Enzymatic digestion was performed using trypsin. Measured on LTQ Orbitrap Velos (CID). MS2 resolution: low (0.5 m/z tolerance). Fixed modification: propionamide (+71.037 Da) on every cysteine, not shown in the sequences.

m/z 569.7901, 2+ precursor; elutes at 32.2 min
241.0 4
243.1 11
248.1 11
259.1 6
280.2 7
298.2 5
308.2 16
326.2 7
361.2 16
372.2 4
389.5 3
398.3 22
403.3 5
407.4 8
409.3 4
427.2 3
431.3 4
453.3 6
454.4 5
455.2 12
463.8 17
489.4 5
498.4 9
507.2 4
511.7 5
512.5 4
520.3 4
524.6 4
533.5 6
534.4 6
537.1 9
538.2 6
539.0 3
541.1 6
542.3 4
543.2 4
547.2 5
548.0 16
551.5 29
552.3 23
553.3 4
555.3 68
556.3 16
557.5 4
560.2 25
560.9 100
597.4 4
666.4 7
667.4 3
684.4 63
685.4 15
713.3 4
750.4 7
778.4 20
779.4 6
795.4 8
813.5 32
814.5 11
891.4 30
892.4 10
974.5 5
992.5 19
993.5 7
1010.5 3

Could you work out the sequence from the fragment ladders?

Precursor at m/z 569.7901 and 2+, hence neutral mass 1137.566 Da.

y series (read from the C-terminus; start 19.018, water plus a proton):
y2 248.1: +229.1 = a gap, perhaps D + N, or K/Q + T
y3 361.2: +113.1 = L/I
y4 498.4: +137.2 = H
y5 555.3: +56.9 = G
y6 684.4: +129.1 = E
y7 813.5: +129.1 = E
Final y -> MH+: 325.1 = unidentified residues

Stepping through the b ions from the N-terminus, beginning from a proton (1.007):
b(n) 326.2: +325.2 = unidentified residues
b(n) 455.2: +129.0 = E
b(n) 778.4: +323.2 = a gap, perhaps H + W
b(n) 891.4: +113.0 = L/I
b(n) 992.5: +101.1 = T
Last b ion to whole peptide (MH+, less water): 128.1 = K/Q

From these steps alone: [325.2 Da]EEGHLT(K/Q). L = Leu or Ile.

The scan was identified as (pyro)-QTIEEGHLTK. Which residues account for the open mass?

- (pyro)-QTI: calculated 325.164, observed 325.2
Total: 1137.567 Da calculated, 1137.566 Da from the precursor.

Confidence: 99%
Peak assignments: [(248.1, "y2"), (361.2, "y3"), (498.4, "y4"), (555.3, "y5"), (684.4, "y6"), (813.5, "y7"), (463.8, "y8++"), (326.2, "b3"), (455.2, "b4"), (778.4, "b7"), (891.4, "b8"), (992.5, "b9"), (666.4, "y6-H2O"), (795.4, "y7-H2O"), (398.3, "y7-H2O++"), (1010.5, "y9-NH3"), (308.2, "b3-H2O"), (974.5, "b9-H2O"), (298.2, "a3"), (427.2, "a4"), (750.4, "a7"), (560.9, "precursor-H2O++"), (556.3, "y5 isotope"), (685.4, "y6 isotope"), (779.4, "b7 isotope"), (814.5, "y7 isotope"), (892.4, "b8 isotope"), (993.5, "b9 isotope")]